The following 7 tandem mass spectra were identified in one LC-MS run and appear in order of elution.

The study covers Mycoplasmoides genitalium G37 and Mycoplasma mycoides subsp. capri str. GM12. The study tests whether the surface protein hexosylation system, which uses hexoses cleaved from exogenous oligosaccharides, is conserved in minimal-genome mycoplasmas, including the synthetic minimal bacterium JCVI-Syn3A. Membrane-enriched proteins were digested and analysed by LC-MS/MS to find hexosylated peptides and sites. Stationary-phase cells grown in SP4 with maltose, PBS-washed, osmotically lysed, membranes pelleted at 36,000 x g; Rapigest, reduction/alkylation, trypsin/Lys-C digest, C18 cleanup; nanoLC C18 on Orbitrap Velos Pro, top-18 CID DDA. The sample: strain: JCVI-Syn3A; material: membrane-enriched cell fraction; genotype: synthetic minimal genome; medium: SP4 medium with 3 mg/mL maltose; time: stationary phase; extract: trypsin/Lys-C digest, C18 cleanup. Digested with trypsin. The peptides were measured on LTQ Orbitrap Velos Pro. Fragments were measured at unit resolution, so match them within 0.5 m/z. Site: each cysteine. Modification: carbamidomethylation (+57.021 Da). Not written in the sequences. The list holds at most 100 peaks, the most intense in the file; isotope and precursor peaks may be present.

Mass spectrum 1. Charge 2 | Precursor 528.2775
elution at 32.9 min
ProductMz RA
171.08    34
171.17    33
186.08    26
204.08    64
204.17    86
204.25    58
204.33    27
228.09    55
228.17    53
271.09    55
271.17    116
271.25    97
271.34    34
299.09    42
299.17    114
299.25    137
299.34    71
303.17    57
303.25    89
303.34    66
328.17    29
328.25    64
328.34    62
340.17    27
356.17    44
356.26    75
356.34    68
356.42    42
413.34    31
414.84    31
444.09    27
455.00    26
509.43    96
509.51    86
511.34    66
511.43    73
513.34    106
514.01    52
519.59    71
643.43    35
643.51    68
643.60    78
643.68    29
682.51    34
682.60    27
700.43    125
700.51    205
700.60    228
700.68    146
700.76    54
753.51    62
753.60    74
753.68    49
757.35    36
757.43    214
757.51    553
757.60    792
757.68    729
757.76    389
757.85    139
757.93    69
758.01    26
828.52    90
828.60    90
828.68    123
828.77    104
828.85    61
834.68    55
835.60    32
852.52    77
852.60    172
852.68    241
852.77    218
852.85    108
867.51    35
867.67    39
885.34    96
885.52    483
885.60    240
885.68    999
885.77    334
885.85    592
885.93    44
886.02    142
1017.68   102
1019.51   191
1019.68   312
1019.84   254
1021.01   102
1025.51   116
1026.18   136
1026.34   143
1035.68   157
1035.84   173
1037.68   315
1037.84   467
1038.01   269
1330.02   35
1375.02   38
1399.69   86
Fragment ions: 171.17 = b2+; 204.17 = y2+; 228.17 = b3+; 271.25 = a4+; 299.25 = b4+; 303.25 = y3+; 328.34 = a5+; 356.26 = b5+; 413.34 = b6+; 509.43 = b7-H2O+; 511.43 = y5-H2O+; 519.59 = precursor-H2O++; 643.60 = y6+; 682.51 = y7-H2O+; 700.60 = y7+; 753.60 = b9+; 757.60 = y8+; 828.68 = y9+; 834.68 = b10-H2O+; 852.68 = b10+; 867.67 = y10-H2O+; 885.68 = y10+
Best match: GLGAGGNPEVGK (confidence 90%)
Matched intensity: 26%
Cleavages seen: 7 of 11
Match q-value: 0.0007
Source protein: Cell division protein FtsZ (ftsZ, A0AAE2EJT1)

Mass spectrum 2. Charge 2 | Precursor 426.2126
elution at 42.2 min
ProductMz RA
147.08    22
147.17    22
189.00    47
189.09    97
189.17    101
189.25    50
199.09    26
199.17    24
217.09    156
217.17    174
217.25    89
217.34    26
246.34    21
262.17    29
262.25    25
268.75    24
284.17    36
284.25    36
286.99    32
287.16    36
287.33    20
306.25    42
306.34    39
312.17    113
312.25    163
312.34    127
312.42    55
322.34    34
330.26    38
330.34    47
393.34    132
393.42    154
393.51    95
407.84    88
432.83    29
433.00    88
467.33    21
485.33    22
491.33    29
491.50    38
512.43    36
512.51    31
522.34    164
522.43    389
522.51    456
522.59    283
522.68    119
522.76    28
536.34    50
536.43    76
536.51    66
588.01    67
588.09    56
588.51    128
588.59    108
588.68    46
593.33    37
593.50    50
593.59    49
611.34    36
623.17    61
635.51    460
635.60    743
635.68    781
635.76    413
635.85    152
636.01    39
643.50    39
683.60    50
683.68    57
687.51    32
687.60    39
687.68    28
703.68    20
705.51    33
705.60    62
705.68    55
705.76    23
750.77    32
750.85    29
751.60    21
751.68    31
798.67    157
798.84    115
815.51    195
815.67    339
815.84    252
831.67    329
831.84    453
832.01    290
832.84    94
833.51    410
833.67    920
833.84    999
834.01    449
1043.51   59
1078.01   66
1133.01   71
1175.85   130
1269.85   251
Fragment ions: 147.17 = y1+; 189.17 = a2+; 199.17 = b2-H2O+; 217.17 = b2+; 246.34 = y2+; 312.25 = b3-H2O+; 330.34 = b3+; 393.42 = y3+; 522.51 = y4+; 588.51 = b5-H2O+; 635.68 = y5+; 687.60 = b6-H2O+; 705.60 = b6+
Best match: DTLEM[+15.9949]VK (confidence 90%)
Matched intensity: 16%
Cleavages seen: 5 of 6
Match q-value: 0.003
Source protein: Glycerol kinase (glpK, Q6MTY7)

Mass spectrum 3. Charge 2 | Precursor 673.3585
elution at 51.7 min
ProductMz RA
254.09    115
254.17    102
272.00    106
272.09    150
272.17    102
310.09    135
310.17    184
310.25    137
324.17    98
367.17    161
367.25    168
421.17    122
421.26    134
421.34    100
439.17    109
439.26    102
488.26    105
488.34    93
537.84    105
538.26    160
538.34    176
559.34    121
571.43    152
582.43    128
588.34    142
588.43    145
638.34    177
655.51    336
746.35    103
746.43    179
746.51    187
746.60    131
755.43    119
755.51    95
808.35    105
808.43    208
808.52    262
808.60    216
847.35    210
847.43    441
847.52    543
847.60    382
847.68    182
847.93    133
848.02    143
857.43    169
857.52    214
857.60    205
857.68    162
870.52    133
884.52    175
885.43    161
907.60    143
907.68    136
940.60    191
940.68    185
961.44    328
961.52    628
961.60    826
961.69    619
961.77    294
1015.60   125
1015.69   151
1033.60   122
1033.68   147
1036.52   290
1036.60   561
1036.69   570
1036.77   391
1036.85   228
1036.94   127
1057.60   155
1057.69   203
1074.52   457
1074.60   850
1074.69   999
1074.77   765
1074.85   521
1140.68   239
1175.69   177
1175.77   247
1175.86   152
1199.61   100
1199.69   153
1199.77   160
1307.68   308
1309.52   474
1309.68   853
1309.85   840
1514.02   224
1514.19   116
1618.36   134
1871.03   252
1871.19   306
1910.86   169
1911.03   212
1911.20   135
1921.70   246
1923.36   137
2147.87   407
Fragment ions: 254.17 = b3-H2O+; 272.09 = b3+; 310.17 = y2+; 367.25 = b4-H2O+; 421.26 = y3-H2O+; 439.17 = y3+; 537.84 = y9++; 538.34 = y4+; 582.43 = b6-H2O+; 588.43 = y10++; 746.51 = y6+; 808.52 = b8+; 847.52 = y7+; 907.60 = b9+; 961.60 = y8+; 1036.69 = b10+; 1057.69 = y9-NH3+; 1074.69 = y9+; 1175.77 = y10+; 1199.77 = b11+
Best match: GITINTAHVEYK (confidence 90%)
Matched intensity: 22%
Cleavages seen: 9 of 11
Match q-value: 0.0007
Source protein: Elongation factor Tu (tuf, Q6MU81)

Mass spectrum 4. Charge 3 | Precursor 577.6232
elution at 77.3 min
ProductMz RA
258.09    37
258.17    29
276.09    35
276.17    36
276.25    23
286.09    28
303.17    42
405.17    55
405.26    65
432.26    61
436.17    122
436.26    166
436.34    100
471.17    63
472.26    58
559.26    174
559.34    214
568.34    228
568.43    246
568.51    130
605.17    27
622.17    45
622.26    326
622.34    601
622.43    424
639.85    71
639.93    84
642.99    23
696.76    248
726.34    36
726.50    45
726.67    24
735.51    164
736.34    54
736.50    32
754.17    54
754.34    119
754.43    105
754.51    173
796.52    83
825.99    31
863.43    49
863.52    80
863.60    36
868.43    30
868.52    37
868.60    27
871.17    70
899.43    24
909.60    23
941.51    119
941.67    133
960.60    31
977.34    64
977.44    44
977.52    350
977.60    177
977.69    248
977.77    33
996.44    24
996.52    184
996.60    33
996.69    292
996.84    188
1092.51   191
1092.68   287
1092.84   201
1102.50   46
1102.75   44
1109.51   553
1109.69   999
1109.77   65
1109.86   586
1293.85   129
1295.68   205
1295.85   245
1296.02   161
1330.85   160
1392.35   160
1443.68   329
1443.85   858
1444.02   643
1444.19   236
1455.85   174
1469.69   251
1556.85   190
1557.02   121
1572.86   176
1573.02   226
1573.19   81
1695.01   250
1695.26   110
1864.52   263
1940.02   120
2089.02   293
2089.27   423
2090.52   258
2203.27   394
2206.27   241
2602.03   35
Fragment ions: 258.17 = y2-H2O+; 276.17 = y2+; 432.26 = y6++; 436.26 = y3+; 568.43 = b5+; 622.34 = y4+; 735.51 = y5+; 736.34 = y5+ M+1; 754.51 = b6+; 863.52 = y6+; 868.52 = b7+; 960.60 = y7-NH3+; 977.52 = y7+; 996.69 = b8+; 1092.68 = b9-NH3+; 1109.69 = b9+; 1295.85 = b10+; 1455.85 = b11+; 1556.85 = b12+
Best match: RVPNTWNQLWCTR (confidence 90%)
Matched intensity: 25%
Cleavages seen: 8 of 12
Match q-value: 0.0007
Source protein: Membrane protein (TS59_0412, A0AAE2EI88)

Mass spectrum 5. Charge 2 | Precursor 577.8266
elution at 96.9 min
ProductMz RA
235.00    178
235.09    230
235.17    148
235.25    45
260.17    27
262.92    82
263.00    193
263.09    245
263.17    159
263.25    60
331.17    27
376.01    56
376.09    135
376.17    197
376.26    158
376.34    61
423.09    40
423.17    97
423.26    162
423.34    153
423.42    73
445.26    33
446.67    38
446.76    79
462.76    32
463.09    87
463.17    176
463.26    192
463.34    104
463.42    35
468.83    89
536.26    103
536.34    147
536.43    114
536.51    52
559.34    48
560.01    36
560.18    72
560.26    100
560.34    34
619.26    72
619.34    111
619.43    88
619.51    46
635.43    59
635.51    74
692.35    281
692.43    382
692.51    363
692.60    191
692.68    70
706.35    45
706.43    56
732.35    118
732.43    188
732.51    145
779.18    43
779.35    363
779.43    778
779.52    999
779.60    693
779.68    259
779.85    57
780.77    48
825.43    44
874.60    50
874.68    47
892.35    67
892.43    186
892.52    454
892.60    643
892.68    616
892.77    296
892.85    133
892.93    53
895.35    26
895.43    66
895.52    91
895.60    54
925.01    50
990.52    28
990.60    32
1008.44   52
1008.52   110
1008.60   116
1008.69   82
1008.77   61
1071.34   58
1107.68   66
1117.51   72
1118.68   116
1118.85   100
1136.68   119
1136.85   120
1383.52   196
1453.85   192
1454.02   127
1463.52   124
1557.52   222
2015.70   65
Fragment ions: 235.09 = a2+; 260.17 = y2+; 263.09 = b2+; 376.17 = b3+; 423.26 = y3+; 445.26 = b4-H2O+; 446.76 = y8++; 463.26 = b4+; 536.34 = y4+; 619.34 = b6+; 635.51 = y5+; 692.43 = y6+; 732.43 = b7+; 779.52 = y7+; 874.60 = y8-H2O+; 892.60 = y8+; 895.52 = b8+; 990.60 = b9-H2O+; 1008.60 = b9+
Best match: DFLSGVLYIK (confidence 99%)
Matched intensity: 27%
Cleavages seen: 8 of 9
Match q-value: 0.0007
Source protein: Cell division protein SepF (TS59_0644, A0AAE2JSR6)

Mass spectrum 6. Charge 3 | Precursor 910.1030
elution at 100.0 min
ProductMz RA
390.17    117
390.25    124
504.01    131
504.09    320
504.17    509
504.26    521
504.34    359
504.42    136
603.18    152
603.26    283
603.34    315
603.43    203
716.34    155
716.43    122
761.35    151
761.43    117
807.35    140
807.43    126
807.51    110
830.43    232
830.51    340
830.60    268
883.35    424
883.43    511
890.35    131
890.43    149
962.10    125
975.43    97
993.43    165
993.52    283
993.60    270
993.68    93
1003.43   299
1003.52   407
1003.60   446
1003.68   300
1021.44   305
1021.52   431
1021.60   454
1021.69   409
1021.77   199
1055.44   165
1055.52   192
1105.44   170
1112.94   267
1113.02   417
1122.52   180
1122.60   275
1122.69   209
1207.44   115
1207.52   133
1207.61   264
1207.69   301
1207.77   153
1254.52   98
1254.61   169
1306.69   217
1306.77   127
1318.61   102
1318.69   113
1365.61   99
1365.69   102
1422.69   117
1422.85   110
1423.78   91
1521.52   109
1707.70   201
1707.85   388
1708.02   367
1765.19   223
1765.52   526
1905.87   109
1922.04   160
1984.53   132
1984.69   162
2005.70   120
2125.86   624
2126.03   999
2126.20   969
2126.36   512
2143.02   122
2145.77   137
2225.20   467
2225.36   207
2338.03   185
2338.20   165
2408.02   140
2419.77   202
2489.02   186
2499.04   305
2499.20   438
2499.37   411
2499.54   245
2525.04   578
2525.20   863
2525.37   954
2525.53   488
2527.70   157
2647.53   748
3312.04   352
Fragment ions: 390.25 = y3+; 504.26 = y4+; 603.34 = y5+; 716.34 = y6+; 761.35 = y13++; 807.35 = b7+; 830.51 = y7+; 890.43 = b8-H2O+; 975.43 = y8-H2O+; 993.52 = y8+; 1003.60 = b9-H2O+; 1021.60 = b9+; 1113.02 = b20++; 1122.60 = y9+; 1207.69 = b11+; 1306.69 = b12+; 1365.69 = y11+; 1422.69 = y12+; 1707.85 = y15+; 1922.04 = y17+; 2126.03 = b19+; 2225.20 = b20+; 2525.37 = b22+
Best match: VLAECYATIGEVGNEEYNLVNWGK (confidence 99%)
Matched intensity: 27%
Cleavages seen: 13 of 23
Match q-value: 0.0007
Source protein: Large ribosomal subunit protein uL2 (rplB, Q6MSM8)

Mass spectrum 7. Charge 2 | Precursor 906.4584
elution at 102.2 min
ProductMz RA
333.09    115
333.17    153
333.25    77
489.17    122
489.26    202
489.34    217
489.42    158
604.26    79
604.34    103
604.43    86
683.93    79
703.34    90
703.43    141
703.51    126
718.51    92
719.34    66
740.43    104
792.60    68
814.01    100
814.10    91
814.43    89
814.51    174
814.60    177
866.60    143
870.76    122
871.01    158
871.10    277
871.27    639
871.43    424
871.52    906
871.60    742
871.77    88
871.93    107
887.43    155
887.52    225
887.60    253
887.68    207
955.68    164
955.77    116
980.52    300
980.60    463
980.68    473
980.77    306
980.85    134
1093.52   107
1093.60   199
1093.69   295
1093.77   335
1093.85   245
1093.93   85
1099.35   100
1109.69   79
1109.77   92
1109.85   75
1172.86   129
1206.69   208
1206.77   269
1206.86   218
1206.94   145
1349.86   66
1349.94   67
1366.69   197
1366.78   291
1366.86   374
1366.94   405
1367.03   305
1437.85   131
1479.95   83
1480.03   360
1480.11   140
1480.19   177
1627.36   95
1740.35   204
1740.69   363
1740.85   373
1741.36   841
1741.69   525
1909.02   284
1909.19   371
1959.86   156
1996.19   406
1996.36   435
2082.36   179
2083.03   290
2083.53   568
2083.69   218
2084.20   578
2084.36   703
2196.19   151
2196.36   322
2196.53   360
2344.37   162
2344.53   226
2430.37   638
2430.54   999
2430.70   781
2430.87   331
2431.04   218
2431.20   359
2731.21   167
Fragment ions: 333.25 = b3+; 489.34 = y4+; 604.26 = y10++; 604.43 = y5+; 683.93 = y11++; 703.43 = y6+; 814.01 = y13++; 814.60 = b7-H2O+; 866.60 = y7+; 980.68 = y8+; 1093.77 = y9+; 1109.77 = b9+; 1206.77 = y10+; 1349.94 = y11-NH3+; 1366.94 = y11+; 1480.03 = y12+
Best match: NAFICLINYVDGEKR (confidence 90%)
Matched intensity: 12%
Cleavages seen: 10 of 14
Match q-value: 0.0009
Source protein: Large ribosomal subunit protein uL2 (rplB, Q6MSM8)